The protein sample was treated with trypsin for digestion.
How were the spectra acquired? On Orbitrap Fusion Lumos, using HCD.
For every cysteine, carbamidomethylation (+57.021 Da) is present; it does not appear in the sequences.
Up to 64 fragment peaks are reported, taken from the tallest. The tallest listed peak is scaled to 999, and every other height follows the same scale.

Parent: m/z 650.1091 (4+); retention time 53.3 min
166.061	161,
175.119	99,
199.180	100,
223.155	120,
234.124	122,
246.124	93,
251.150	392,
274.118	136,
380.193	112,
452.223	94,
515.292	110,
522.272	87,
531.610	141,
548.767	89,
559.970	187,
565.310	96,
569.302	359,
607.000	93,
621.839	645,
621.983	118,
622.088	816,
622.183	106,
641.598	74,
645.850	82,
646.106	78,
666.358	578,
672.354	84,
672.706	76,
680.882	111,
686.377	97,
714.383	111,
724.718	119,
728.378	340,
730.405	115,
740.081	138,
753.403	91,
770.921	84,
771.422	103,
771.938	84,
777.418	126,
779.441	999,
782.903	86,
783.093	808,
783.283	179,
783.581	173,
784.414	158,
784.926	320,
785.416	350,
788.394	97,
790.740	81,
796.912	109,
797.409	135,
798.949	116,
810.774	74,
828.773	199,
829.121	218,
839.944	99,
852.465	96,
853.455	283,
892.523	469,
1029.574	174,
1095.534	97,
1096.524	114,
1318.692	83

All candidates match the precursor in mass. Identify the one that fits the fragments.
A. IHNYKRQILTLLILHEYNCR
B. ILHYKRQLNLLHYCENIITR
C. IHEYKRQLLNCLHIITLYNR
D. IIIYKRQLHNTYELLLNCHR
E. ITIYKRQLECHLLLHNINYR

C = IHEYKRQLLNCLHIITLYNR. Matched b and y ions stand at 4 for A, 2 for B, 18 for C, 4 for D and 4 for E.

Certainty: high
Identified fragments:
- y1, 175.119
- y3, 452.223
- y4, 565.310
- y5, 666.358
- y6, 779.441
- y7, 892.523
- y8, 1029.574
- y8++, 515.292
- y17+++, 740.081
- y18+++, 783.093
- y19+++, 828.773
- y19++++, 621.839
- b2, 251.150
- b3, 380.193
- b11++, 728.378
- b12++, 784.926
- b13++, 853.455
- b13+++, 569.302
- b14+++, 607.000
- a2, 223.155
- parent-NH3++++, 645.850
- y19++++ isotope, 622.088
- parent-NH3++++ isotope, 646.106